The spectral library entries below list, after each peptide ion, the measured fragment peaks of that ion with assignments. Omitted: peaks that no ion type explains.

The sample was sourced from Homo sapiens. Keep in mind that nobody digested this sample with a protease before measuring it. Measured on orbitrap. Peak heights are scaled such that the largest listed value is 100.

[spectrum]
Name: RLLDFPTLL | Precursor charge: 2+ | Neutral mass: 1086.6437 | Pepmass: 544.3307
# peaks
MZ 86.097 | y 100 | ion imm L/I
MZ 120.081 | y 14 | ion imm F
MZ 132.102 | y 23 | ion y1
MZ 201.123 | y 3 | ion internal LD-CO
MZ 227.175 | y 4 | ion y2-H2O
MZ 229.118 | y 3 | ion internal LD
MZ 245.186 | y 14 | ion y2
MZ 443.285 | y 2 | ion y4
MZ 498.303 | y 27 | ion b4
MZ 645.371 | y 46 | ion b5
MZ 815.477 | y 10 | ion a7
MZ 825.461 | y 69 | ion b7-H2O
MZ 843.471 | y 47 | ion b7
MZ 928.564 | y 10 | ion a8
MZ 956.554 | y 12 | ion b8
ID confidence: 98%

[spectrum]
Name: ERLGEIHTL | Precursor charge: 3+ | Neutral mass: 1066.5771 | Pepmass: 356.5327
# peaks
MZ 74.061 | y 4 | ion imm T
MZ 84.045 | y 22 | ion imm E-H2O
MZ 86.097 | y 100 | ion imm L/I
MZ 110.072 | y 28 | ion imm H
MZ 132.102 | y 11 | ion y1
MZ 233.149 | y 5 | ion y2
MZ 268.141 | y 37 | ion b2-H2O
MZ 269.124 | y 6 | ion b2-NH3
MZ 286.151 | y 8 | ion b2
MZ 352.198 | y 18 | ion y3-H2O
MZ 370.209 | y 14 | ion y3
MZ 381.225 | y 17 | ion b3-H2O
MZ 438.246 | y 39 | ion b4-H2O
MZ 456.257 | y 8 | ion b4
MZ 459.746 | y 6 | ion b8-H2O(2+)
MZ 465.282 | y 13 | ion y4-H2O
MZ 483.292 | y 6 | ion y4
MZ 567.289 | y 7 | ion b5-H2O
MZ 585.299 | y 4 | ion b5
MZ 594.324 | y 10 | ion y5-H2O
MZ 651.349 | y 4 | ion y6-H2O
ID confidence: 99%

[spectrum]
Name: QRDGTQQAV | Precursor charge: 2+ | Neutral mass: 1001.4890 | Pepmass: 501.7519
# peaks
MZ 72.081 | y 30 | ion imm V
MZ 74.061 | y 8 | ion imm T
MZ 84.045 | y 32 | ion imm Q-NH3
MZ 118.086 | y 29 | ion y1
MZ 189.123 | y 37 | ion y2
MZ 285.167 | y 8 | ion b2
MZ 299.171 | y 39 | ion y3-H2O
MZ 343.664 | y 26 | ion b6(2+)
MZ 540.252 | y 9 | ion b5-H2O
MZ 541.235 | y 10 | ion b5-NH3
MZ 558.262 | y 33 | ion b5
MZ 668.310 | y 42 | ion b6-H2O
MZ 669.293 | y 11 | ion b6-NH3
MZ 686.322 | y 72 | ion b6
MZ 786.385 | y 15 | ion a7
MZ 796.368 | y 63 | ion b7-H2O
MZ 797.352 | y 24 | ion b7-NH3
MZ 814.378 | y 100 | ion b7
MZ 885.416 | y 39 | ion b8
ID confidence: 99%